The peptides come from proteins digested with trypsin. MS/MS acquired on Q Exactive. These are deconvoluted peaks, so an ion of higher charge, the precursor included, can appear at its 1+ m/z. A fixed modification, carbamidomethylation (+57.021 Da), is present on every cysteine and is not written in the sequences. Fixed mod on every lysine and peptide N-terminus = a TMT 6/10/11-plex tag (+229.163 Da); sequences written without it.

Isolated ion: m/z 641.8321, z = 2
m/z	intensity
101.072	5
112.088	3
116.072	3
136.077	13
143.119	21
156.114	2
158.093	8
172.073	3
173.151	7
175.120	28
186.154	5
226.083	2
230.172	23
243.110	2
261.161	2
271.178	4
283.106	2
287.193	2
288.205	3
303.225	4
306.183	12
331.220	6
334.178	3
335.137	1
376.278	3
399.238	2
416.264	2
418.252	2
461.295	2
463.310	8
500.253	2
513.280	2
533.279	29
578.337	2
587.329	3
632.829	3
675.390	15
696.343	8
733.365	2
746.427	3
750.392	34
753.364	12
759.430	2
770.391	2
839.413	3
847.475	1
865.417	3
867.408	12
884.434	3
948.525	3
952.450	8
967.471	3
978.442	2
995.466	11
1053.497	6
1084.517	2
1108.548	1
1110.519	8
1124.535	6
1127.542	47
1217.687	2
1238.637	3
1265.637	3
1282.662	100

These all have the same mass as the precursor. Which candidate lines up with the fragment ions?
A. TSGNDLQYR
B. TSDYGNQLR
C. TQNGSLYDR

Selected: B, TSDYGNQLR.

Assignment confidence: 99%
Fragment annotation: precursor at 1282.662; y6 at 750.392; b3 at 533.279; y1 at 175.120; cleaved tag at 230.172; immonium Y at 136.077; b6 at 867.408; b5 at 753.364; b7 at 995.466; b4 at 696.343; y1-NH3 at 158.093; y8 at 952.450; b1 at 331.220; immonium Q at 101.072; a1 at 303.225; y2-NH3 at 271.178; a6 at 839.413; a7 at 967.471; immonium R-NH3 at 112.088; y5 at 587.329; y7 at 865.417; y2 at 288.205; precursor-H2O²⁺ at 632.829; y4-NH3 at 513.280; y6-NH3 at 733.365; b2 at 418.252; b7-NH3 at 978.442; y3 at 416.264; y3-NH3 at 399.238; int(YGN) at 335.137; b8 at 1108.548